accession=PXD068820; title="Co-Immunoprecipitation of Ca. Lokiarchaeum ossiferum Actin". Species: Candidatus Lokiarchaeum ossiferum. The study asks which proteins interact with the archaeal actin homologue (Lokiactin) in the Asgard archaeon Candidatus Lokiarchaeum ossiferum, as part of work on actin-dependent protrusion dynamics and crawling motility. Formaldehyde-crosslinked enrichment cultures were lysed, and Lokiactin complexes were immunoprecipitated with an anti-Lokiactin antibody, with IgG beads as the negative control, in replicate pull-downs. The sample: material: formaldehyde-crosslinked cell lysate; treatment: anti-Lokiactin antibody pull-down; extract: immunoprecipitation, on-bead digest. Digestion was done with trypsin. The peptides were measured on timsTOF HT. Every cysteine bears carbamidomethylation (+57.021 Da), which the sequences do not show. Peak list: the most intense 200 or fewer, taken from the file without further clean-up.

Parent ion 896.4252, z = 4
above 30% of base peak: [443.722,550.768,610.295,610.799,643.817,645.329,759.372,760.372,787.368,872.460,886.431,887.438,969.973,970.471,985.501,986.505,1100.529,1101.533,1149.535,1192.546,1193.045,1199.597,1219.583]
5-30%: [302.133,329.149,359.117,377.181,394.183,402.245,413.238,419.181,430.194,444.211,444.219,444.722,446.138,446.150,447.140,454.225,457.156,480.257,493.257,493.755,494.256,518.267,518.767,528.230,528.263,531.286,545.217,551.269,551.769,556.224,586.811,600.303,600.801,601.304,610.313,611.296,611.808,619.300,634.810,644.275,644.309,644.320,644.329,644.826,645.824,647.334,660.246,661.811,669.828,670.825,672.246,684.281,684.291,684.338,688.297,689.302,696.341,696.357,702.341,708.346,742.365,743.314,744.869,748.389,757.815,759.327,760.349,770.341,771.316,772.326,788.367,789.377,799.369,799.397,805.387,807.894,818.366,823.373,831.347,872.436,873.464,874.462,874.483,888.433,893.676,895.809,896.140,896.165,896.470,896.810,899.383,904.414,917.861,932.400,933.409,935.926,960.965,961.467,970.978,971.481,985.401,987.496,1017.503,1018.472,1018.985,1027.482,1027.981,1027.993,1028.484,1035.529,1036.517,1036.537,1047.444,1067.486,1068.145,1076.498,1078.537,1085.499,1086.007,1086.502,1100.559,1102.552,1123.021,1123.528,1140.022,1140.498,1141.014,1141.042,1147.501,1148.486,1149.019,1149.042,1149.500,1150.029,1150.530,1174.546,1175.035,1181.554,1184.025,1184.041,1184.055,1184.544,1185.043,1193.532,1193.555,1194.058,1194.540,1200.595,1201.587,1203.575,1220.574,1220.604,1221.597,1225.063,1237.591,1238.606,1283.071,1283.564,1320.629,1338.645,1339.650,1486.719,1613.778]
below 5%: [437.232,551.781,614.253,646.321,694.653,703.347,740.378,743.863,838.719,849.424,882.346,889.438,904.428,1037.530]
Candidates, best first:
#1 TPEVTCVVVDVSQDDPEVQFTW[+15.9949]YINNEQVR | 50%
#2 PTEVTCVVVDVSQDDPEVQFTW[+15.9949]YINNEQVR | 40%
Observed mass: 3581.672 Da
Peak identities, assuming the first:
886.431	b8+
759.372	y6+
787.368	b7+
1100.529	b10+
610.295	y9-H2O++
872.460	y7+
1101.533	b10+ isotope
985.501	b9+
887.438	b8+ isotope
970.471	y15++ isotope
610.799	y9-H2O++ isotope
986.505	b9+ isotope
760.372	y6+ isotope
1219.583	y9-H2O+
645.329	y5+
969.973	y15++
1199.597	b11+
1193.045	y19++ isotope
1192.546	y19++
873.464	y7+ isotope
1338.645	y10+
611.296	y9-H2O++ 2nd isotope
1035.529	y8+
1193.555	y19++ 2nd isotope
688.297	b6+
788.367	b7+ isotope
1200.595	b11+ isotope
1149.019	y18++
1027.482	y16++
1339.650	y10+ isotope
1027.993	y16++ isotope
446.150	int. SQDD
531.286	y4+
402.245	y3+
518.267	y8++
1237.591	y9+
1028.484	y16++ 2nd isotope
970.978	y15++ 2nd isotope
1194.058	y19++ 3rd isotope
1036.537	y8+ isotope
874.462	y7+ 2nd isotope
1185.043	y19-NH3++ 2nd isotope
1076.498	y17-NH3++
702.341	int. PEVQFT
971.481	y15++ 3rd isotope
1018.985	y16-NH3++
689.302	b6+ isotope
430.194	int. DVSQ
1184.544	y19-NH3++ isotope
1320.629	y10-H2O+
669.828	y10++
961.467	y15-H2O++ isotope
518.767	y8++ isotope
1017.503	y8-H2O+
1140.498	y18-NH3++
960.965	y15-H2O++
1027.981	y16++ isotope
377.181	int. QFT
457.156	int. DDPE
1018.472	y16-H2O++
619.300	y9++
1613.778	y12+
1184.041	y19-NH3++
302.133	int. DVS
413.238	int. VVVD
528.263	b5+
1140.022	y18-H2O++
359.117	int. QDD
703.347	int. PEVQFT isotope